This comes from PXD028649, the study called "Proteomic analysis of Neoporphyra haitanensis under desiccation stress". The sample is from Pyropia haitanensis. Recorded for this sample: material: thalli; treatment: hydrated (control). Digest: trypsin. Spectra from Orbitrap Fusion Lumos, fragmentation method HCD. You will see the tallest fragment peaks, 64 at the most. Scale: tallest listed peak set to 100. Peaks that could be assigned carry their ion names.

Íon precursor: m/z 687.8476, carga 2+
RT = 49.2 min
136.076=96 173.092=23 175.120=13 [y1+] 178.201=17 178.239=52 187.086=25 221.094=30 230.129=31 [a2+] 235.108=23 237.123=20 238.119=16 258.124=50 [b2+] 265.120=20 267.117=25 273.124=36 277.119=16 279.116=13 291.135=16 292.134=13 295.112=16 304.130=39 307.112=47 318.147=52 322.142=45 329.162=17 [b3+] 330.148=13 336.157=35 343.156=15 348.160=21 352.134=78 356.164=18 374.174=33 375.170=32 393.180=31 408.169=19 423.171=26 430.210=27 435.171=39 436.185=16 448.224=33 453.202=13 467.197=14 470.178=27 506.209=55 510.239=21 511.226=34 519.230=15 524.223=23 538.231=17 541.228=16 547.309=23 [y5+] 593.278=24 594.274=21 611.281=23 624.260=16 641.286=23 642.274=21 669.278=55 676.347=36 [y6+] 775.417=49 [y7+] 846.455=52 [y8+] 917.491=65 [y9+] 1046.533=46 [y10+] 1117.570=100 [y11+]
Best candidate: AWAEAAVEMAGLR
Chance of being right: 99%
Formula: C60H95N17O18S | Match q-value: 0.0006 | From protein: Uncharacterized protein (I4F81_002105, A0ACC3BNM2) | Protein positions: 201-213 | Neutral mass: 1373.681 Da | Order not shown by the fragments: A1-W2, M9-L12